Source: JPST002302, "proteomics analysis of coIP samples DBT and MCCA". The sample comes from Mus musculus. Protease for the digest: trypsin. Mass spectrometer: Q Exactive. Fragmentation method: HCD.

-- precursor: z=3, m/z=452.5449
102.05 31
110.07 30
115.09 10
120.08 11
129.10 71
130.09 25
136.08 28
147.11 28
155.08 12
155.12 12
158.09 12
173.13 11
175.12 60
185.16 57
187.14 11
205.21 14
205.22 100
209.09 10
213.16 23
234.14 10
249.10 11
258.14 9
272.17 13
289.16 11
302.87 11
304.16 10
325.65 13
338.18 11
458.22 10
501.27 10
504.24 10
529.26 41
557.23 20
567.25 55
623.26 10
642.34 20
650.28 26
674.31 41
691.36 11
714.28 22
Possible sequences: {"KQ(deam)EAAIM(ox)DYNR": "high, 99%"}
Modifications: deamidation on Q2 and oxidation on M7; Molecular formula: C56H90N16O21S; Theoretical neutral mass: 1354.6187 Da; Mass error: -4.3 ppm; Share of listed intensity explained: 36%; Bond coverage: 7 of 10; Protein: Laminin subunit gamma-1 (Lamc1, P02468); Residues: 1565-1575; Precursor neutral mass: 1354.613 Da; Order not shown by the fragments: K1-Q2, E3-A4, D8-Y9
Annotated peaks:
m/z 102.05: imm E
m/z 136.08: imm Y
m/z 158.09: y1-NH3+
m/z 175.12: y1+
m/z 258.14: b2+
m/z 289.16: y2+
m/z 458.22: b4+
m/z 501.27: a5+
m/z 529.26: b5+
m/z 567.25: y4+
m/z 642.34: b6+
m/z 650.28: y5-CH4SO+
m/z 714.28: y5+